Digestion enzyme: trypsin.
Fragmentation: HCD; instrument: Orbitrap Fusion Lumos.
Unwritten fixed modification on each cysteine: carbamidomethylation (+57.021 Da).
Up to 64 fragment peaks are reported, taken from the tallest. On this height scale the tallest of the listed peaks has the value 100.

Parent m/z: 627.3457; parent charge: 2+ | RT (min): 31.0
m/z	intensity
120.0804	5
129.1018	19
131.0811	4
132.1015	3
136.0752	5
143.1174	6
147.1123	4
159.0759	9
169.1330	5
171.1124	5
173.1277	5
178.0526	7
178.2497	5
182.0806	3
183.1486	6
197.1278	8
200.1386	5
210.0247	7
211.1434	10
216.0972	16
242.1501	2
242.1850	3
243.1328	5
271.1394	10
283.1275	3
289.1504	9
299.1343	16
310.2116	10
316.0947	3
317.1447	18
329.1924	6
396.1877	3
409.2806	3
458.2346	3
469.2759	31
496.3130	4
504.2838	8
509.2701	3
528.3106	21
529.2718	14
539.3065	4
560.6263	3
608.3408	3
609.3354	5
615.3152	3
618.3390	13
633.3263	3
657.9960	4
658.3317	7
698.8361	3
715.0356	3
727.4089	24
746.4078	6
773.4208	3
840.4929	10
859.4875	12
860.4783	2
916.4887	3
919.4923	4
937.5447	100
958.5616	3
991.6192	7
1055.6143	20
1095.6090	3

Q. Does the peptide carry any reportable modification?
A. None.

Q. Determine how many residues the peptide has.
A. Number of residues: 13.

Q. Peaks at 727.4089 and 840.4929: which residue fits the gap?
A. A gap of 113.0840 fits leucine or isoleucine (L/I), residue mass 113.0841.

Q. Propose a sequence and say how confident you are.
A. TGGTPLVVAEGPR
Chance of being right: 0.99

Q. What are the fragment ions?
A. a2 at 131.0811, int. VA-CO at 143.1174, b2 at 159.0759, int. VA at 171.1124, int. PL-CO at 183.1486, int. PL at 211.1434, b3 at 216.0972, a4 at 289.1504, b4-H2O at 299.1343, int. PLV at 310.2116, b4 at 317.1447, y3 at 329.1924, b5-H2O at 396.1877, int. PLVV at 409.2806, y4 at 458.2346, y9++ at 469.2759, b6-H2O at 509.2701, y5 at 529.2718, y11-H2O++ at 539.3065, b7-H2O at 608.3408, p-H2O++ at 618.3390, y7 at 727.4089, y8 at 840.4929, y9 at 937.5447, y11 at 1095.6090